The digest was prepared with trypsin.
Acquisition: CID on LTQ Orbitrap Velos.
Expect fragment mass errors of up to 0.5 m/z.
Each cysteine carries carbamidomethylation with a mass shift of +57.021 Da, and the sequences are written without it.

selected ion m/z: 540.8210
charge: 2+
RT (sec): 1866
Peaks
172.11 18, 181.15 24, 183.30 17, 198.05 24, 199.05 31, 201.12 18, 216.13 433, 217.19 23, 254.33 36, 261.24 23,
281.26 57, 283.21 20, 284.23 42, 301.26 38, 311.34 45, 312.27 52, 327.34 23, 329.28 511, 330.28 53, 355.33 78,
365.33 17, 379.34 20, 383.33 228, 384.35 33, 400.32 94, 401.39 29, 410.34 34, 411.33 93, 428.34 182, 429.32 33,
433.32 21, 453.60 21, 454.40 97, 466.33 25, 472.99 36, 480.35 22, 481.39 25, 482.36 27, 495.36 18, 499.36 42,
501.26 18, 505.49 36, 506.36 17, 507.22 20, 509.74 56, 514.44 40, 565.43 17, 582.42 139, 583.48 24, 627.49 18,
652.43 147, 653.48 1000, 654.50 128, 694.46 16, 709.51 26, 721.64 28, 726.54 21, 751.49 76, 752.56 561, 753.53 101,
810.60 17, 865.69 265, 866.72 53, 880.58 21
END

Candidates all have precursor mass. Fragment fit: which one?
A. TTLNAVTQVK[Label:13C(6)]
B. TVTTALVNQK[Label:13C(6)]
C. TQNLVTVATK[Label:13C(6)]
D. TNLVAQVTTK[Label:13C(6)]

Option D. Matches (b and y ions) = 3 for A, 3 for B, 2 for C and 15 for D.

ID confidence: high, 99%
Fragment matches:
216.13,b2
254.33,y2
301.26,a3
311.34,b3-H2O
312.27,b3-NH3
329.28,b3
355.33,y3
400.32,a4
410.34,b4-H2O
411.33,b4-NH3
428.34,b4
429.32,b4 13C
433.32,y8^2
454.40,y4
481.39,b5-H2O
482.36,b5-NH3
499.36,b5
582.42,y5
583.48,y5 13C
627.49,b6
653.48,y6
654.50,y6 13C
709.51,b7-NH3
726.54,b7
752.56,y7
753.53,y7 13C
865.69,y8
866.72,y8 13C